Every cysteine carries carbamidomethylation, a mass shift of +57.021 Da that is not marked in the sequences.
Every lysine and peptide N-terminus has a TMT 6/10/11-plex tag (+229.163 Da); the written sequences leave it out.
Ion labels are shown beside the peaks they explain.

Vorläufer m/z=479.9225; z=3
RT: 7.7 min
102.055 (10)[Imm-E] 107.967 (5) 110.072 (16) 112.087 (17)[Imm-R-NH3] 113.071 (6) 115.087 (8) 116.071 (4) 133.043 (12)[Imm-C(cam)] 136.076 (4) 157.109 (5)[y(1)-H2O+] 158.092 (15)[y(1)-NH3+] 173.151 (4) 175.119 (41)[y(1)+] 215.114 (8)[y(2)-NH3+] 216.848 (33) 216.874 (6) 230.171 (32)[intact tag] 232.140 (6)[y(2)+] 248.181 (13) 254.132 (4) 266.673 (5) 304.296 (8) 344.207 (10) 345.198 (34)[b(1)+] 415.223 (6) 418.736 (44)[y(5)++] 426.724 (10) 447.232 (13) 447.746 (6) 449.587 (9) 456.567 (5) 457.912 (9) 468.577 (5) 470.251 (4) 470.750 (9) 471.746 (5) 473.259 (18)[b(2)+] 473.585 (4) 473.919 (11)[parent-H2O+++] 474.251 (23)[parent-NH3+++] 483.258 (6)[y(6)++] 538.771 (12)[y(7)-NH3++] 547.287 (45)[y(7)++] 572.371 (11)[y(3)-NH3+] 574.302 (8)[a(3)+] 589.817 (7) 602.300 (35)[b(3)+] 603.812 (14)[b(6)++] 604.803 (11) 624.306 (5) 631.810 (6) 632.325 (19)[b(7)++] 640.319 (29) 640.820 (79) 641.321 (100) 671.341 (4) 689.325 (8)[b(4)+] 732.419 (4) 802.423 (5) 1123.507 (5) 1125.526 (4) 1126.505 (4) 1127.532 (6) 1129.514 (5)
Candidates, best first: {"DQESCKGR": "98%"}
Modified residues: only the fixed ones | Chemical formula: C52[13C]8H102N16[15N]2O20S | Cleavages seen: 6 of 7 | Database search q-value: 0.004 | Protein match: Aa1018 (Vtn, Q7TQ11) | Position in protein: 20-27 | Organism: Rattus norvegicus | Precursor neutral mass: 1436.746 Da

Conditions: The analysed material came from Rattus norvegicus. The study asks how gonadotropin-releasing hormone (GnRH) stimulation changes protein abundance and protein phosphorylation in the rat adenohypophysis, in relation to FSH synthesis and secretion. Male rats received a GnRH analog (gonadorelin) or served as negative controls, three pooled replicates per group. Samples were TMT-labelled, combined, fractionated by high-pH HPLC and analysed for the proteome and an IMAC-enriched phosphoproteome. Experimental condition: material: adenohypophysis; multiplexed conditions: negative control and GnRH (gonadorelin) treated. The proteins were cleaved with trypsin. Which instrument and fragmentation? Q Exactive HF and HCD.